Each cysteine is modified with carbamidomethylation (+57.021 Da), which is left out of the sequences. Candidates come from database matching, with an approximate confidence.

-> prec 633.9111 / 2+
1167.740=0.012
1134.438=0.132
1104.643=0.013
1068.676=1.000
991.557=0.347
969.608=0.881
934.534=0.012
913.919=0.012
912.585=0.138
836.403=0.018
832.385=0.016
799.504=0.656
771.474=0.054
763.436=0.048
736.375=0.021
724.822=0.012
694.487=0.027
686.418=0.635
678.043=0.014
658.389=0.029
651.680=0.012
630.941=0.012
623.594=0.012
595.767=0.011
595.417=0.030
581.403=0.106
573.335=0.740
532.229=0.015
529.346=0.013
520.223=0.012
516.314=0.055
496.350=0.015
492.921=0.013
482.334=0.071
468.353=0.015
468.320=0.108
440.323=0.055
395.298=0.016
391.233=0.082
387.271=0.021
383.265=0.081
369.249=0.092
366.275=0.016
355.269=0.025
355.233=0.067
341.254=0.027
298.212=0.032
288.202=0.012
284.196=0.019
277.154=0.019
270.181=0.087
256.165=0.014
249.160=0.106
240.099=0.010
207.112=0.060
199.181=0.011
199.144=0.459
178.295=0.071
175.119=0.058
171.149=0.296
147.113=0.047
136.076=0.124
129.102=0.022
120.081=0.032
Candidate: VVVGLLLGEVIR (prob. 0.99)
PTMs: none; Elemental formula: C59H107N15O15; Precursor error: +0.4 ppm; Backbone bonds with an ion: 11 of 11; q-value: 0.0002; Measured neutral mass: 1265.808 Da
Peak annotations: {"y1 +R": 175.119, "y2 +I": 288.202, "y3 +V": 387.271, "y4 +E": 516.314, "y5 +G": 573.335, "y6 +L": 686.418, "y7 +L": 799.504, "y8 +L": 912.585, "y9 +G": 969.608, "y10 +V": 1068.676, "y11 +V": 1167.740, "b2 +VV": 199.144, "b3 +V": 298.212, "b4 +G": 355.233, "b5 +L": 468.320, "b6 +L": 581.403, "b7 +L": 694.487, "a2": 171.149, "a5": 440.323, "internal-VVG": 256.165, "internal-VGL": 270.181, "internal-GLL": 284.196, "internal-VVGL": 369.249, "internal-VGLL": 383.265}

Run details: Peptides were generated by digestion with trypsin. MS used: Orbitrap Fusion Lumos. Multiply charged fragments may be listed at their singly charged m/z, since the data were charge-deconvoluted.